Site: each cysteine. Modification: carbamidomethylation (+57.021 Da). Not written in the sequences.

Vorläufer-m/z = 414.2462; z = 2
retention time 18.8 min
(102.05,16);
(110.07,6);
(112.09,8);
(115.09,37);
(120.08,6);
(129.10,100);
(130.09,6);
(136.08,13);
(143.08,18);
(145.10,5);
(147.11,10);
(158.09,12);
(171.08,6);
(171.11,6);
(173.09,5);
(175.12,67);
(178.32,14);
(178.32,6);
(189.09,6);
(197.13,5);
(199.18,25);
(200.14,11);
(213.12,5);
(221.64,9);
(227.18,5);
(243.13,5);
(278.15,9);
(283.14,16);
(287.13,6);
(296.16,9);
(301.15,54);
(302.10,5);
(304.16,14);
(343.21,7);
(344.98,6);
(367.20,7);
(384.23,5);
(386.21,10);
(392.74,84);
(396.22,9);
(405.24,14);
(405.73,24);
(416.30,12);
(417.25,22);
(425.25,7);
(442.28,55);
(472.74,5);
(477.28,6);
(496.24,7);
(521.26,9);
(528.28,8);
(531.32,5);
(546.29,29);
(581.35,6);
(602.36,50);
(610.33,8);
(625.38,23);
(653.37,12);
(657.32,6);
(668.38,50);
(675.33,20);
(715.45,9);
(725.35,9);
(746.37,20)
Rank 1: AASRPIGR
P(correct): 0.50
Close rivals: (carb)-VSRPGLR, probability 0.10
Different peptides fit this precursor.
Measured neutral mass: 826.478 Da
Fragment annotation (best match): R-NH3 immonium (112.09) | a2 (115.09) | b2 (143.08) | y1-NH3 (158.09) | y1 (175.12) | y4++ (221.64) | y6++ (343.21) | b4 (386.21) | parent-H2O++ (405.24) | parent-NH3++ (405.73) | y4-NH3 (425.25) | y4 (442.28) | y5-NH3 (581.35) | a7 (625.38) | b7 (653.37) | y6-NH3 (668.38)

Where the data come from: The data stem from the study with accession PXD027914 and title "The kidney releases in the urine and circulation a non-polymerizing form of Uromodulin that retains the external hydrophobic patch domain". Conditions of this sample: organism: Homo sapiens; method: Orbitrap Fusion Lumos, trypsin digest, EThcD. Peptides were produced with trypsin as the protease. Fragmentation was done with HCD.